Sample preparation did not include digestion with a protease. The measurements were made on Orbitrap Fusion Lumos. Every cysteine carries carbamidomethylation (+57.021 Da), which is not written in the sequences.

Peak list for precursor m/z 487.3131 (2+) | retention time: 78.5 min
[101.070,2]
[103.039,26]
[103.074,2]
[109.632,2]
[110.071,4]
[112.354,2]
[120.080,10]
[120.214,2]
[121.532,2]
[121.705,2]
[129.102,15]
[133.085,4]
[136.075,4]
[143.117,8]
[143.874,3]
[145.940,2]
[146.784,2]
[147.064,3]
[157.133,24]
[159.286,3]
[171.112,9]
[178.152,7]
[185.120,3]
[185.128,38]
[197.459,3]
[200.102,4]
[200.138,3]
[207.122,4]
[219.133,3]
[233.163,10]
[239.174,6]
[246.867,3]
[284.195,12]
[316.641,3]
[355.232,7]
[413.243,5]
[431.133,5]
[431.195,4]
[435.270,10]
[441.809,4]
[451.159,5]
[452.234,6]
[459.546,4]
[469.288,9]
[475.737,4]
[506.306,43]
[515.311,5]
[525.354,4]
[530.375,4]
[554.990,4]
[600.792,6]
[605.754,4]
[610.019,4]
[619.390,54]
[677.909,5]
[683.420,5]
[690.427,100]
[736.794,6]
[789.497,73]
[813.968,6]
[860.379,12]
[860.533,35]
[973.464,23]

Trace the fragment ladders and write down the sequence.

The precursor appears at m/z 487.3131 with charge 2+; its neutral mass is 972.612 Da.

y series, read from the C-terminus, starting from water plus a proton (19.018):
y? 435.270: +416.252 = an unresolved gap
y? 506.306: +71.036 = A
y? 619.390: +113.084 = L/I
y? 690.427: +71.037 = A
y? 789.497: +99.070 = V
y? 860.533: +71.036 = A
End of the y ladder to MH+: 113.09 = L/I

Reading the b ions from the N-terminus, with a proton (1.007) as the start:
b2 185.128: +184.121 = a gap (could be A + L/I, in either order)
b3 284.195: +99.067 = V
b4 355.232: +71.037 = A

That gives LAVALA<416.252>; these steps do not settle the rest. L stands for leucine or isoleucine, which have the same mass.

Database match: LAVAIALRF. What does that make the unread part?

The gap of 416.252 is LRF, calculated 416.254.
Total: 972.612 Da calculated, 972.612 Da from the precursor.

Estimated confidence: very strong, 99%
Labelled peaks:
120.080 → imm F
143.117 → internal AV-CO
157.133 → a2
171.112 → internal AV
185.128 → b2
284.195 → b3
355.232 → b4
435.270 → y3
506.306 → y4
619.390 → y5
690.427 → y6
789.497 → y7
860.533 → y8